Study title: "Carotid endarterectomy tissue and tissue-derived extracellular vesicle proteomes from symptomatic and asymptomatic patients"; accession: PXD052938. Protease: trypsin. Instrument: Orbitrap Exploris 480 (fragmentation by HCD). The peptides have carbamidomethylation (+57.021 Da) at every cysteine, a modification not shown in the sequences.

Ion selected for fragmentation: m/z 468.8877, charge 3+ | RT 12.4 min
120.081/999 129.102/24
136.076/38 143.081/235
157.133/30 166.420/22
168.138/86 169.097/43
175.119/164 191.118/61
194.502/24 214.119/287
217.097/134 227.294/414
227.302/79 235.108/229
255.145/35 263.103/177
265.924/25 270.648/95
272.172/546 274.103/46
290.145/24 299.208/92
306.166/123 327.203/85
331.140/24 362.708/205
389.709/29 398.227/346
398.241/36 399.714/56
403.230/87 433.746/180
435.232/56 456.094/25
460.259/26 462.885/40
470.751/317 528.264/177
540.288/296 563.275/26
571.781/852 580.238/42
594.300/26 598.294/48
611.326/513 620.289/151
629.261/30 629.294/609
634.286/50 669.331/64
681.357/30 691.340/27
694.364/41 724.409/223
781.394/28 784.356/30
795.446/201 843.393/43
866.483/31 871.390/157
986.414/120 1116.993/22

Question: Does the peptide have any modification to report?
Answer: No, none.

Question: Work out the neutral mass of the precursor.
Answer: 1403.641 Da, calculated as (m/z − 1.00728) × 3.

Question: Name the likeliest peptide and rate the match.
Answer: FDSDAASPRGEPR
Probability correct: 99%
Runners-up: none in contention

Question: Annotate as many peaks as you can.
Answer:
- 120.081: Imm-F
- 143.081: internal-AA
- 175.119: y1
- 235.108: a2
- 255.145: y2-NH3
- 263.103: b2
- 272.172: y2
- 274.103: internal-SDA
- 399.714: y7(2+)
- 435.232: y8(2+)
- 462.885: parent-H2O(3+)
- 470.751: y9(2+)
- 528.264: y10(2+)
- 571.781: y11(2+)
- 620.289: y12-H2O(2+)
- 629.294: y12(2+)
- 694.364: y6-NH3
- 781.394: y7-NH3

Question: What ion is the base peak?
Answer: m/z 120.081 is due to Imm-F, that is, the immonium ion of phenylalanine.

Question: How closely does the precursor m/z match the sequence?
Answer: The m/z calculates to 468.8883, so the error is -1.2 ppm.

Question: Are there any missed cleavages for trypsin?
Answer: The peptide has 1, after R9.